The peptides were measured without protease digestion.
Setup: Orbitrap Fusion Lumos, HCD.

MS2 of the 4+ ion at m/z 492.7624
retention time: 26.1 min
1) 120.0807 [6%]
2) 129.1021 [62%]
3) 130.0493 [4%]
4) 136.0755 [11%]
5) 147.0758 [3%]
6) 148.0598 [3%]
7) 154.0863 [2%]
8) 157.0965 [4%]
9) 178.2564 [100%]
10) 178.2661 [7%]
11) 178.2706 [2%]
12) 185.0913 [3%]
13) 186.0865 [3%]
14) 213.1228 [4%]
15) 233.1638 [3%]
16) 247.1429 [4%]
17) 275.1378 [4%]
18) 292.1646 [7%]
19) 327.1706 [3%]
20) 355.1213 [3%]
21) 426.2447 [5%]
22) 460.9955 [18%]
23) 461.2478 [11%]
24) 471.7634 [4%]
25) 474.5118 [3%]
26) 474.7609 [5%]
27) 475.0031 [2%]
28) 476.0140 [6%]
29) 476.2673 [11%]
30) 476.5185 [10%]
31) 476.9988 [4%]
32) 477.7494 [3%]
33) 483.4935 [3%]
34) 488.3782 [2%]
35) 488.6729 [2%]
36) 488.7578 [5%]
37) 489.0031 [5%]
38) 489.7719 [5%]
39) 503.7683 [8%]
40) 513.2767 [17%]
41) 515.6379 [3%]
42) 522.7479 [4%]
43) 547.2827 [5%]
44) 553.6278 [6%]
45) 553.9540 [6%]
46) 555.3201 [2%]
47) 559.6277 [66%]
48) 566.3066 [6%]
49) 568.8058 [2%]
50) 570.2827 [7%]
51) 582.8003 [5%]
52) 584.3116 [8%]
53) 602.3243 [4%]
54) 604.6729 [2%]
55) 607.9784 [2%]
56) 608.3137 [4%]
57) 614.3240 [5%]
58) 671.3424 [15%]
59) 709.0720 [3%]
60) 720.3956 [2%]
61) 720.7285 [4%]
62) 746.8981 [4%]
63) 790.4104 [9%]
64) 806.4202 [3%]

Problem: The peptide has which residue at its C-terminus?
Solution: P = proline.

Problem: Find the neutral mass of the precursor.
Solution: 1967.020 Da; that is (m/z − 1.00728) times 4.

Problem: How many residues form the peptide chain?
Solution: Peptide length = 18 residues.

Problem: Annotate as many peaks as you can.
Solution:
| m/z | ion |
|---|---|
| 136.08 | imm Y |
| 213.12 | y2 |
| 275.14 | b2-NH3 |
| 292.16 | b2 |
| 327.17 | y7-H2O++ |
| 426.24 | y4 |
| 513.28 | y5 |
| 559.63 | y16+++ |
| 566.31 | y6-H2O |
| 584.31 | y6 |
| 602.32 | y17+++ |
| 671.34 | y7 |
| 746.90 | y14++ |
| 790.41 | y15++ |

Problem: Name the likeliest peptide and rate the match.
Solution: YKPSYSRSKSISASGRPP
Assignment confidence: almost certain, 99%

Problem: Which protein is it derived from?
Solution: Bridge-like lipid transfer protein family member 1 (BLTP1, Q2LD37), residues 3610 to 3627.

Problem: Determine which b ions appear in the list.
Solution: b2.